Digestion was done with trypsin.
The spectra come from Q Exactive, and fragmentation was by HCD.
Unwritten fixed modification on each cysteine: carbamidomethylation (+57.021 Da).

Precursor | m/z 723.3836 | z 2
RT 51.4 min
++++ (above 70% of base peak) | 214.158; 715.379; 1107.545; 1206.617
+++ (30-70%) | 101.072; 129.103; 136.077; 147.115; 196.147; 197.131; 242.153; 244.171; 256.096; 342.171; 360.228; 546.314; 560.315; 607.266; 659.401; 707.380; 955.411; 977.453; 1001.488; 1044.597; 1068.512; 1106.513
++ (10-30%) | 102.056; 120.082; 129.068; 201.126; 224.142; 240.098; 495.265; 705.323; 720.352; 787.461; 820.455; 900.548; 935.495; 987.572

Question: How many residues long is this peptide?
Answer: Its length is 13 residues.

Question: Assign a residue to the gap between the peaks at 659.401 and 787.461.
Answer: The difference is 128.060, which corresponds to glutamine (Q), residue mass 128.059.

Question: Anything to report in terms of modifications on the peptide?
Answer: Negative.

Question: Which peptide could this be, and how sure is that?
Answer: GSEQGSLQLWNVK
P(correct): 99%

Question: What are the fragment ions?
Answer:
imm Q	101.07
imm E	102.06
y1-H2O	129.10
y1	147.12
b3-H2O	256.10
y3	360.23
y4	546.31
y5	659.40
y6	787.46
y7	900.55
y8	987.57
y9	1044.60
b10-H2O	1068.51